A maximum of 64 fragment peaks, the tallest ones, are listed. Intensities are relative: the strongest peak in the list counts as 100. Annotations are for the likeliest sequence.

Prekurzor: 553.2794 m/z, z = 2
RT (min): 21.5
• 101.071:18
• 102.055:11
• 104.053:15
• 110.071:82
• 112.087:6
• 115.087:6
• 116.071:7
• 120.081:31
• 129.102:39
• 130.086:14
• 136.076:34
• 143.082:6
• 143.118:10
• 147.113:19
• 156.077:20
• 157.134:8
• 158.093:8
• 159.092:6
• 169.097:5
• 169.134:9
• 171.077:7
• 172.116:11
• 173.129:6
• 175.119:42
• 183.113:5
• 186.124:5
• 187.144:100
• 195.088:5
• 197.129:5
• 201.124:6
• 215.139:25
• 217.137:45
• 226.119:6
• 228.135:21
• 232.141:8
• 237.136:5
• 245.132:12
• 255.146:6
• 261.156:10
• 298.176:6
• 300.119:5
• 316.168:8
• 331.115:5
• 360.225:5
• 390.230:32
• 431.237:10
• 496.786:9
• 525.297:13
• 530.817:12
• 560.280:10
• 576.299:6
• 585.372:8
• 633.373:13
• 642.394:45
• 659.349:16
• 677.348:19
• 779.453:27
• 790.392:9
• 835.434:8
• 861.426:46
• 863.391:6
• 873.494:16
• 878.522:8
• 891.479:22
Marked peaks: y1 +R (175.12), y4 +GAQ (431.24), y5 +E (560.28), y6 +V (659.35), y7 +M (790.39), y8 +A (861.43), b2 +MI (245.13), b3 +A (316.17), y1-NH3 (158.09), a2 (217.14), imm Q (101.07), imm E (102.06), imm M (104.05), imm R-NH3 (112.09)
Likeliest peptide: MIAMVEGAQR (99%)
Chemical formula: C45H80N14O14S2 | Precursor error: +2.0 ppm | Matched intensity: 24% | Cleavages seen: 6 of 9 | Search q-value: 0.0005 | Observed mass: 1104.544 Da | Order not fixed by the main ion series: M1-I2, G7-Q9

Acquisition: The digestion used trypsin. Peptide fragmentation: HCD.